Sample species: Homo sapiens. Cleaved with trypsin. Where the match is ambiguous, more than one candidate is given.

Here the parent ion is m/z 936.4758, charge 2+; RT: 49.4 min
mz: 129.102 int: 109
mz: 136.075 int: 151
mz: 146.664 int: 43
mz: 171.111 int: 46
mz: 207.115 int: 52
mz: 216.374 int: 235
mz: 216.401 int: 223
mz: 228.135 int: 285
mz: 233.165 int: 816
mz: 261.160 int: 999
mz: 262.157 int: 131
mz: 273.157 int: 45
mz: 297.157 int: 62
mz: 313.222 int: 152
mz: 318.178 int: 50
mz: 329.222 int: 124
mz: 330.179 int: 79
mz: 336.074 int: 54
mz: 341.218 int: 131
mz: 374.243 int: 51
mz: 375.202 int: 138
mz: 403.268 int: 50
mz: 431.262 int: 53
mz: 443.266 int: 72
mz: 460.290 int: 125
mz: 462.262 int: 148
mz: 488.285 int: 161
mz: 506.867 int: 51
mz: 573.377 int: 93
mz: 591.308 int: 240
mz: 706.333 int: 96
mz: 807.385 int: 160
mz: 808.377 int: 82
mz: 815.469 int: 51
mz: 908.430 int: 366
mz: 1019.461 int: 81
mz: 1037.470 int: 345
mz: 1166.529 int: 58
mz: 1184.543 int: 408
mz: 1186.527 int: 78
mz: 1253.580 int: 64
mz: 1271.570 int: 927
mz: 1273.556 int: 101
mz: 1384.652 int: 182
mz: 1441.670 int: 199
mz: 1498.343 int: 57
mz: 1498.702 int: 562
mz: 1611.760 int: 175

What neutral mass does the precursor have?
Evaluating 2 × (m/z − 1.00728) gives 1870.937 Da.

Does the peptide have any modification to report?
Modifications to report: none.

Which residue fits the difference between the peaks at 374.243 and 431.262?
The residue mass of glycine (G) is 57.021, which matches the gap of 57.019.

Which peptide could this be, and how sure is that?
LFIGGLSFETTDESLRS [almost certain]

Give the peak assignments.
[(171.11, "internal IG"), (228.14, "internal IGG"), (233.17, "a2"), (261.16, "b2"), (318.18, "internal FIG"), (341.22, "internal IGGL"), (374.24, "b3"), (375.20, "internal FIGG"), (403.27, "a4"), (431.26, "b4"), (460.29, "a5"), (462.26, "y4"), (488.29, "b5"), (591.31, "y5"), (706.33, "y6"), (807.39, "y7"), (908.43, "y8"), (1019.46, "y9-H2O"), (1037.47, "y9"), (1166.53, "y10-H2O"), (1184.54, "y10"), (1253.58, "y11-H2O"), (1271.57, "y11"), (1384.65, "y12"), (1441.67, "y13"), (1498.70, "y14"), (1611.76, "y15")]

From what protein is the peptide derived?
Heterogeneous nuclear ribonucleoprotein A1 (HNRNPA1, P09651), residues 16 to 32 (not unique: other genes encoding it, 2).

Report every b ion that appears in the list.
b2, b3, b4 and b5.

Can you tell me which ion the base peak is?
The annotation at m/z 261.160 is b2, which stands for the first 2 residues (LF), charge 1+.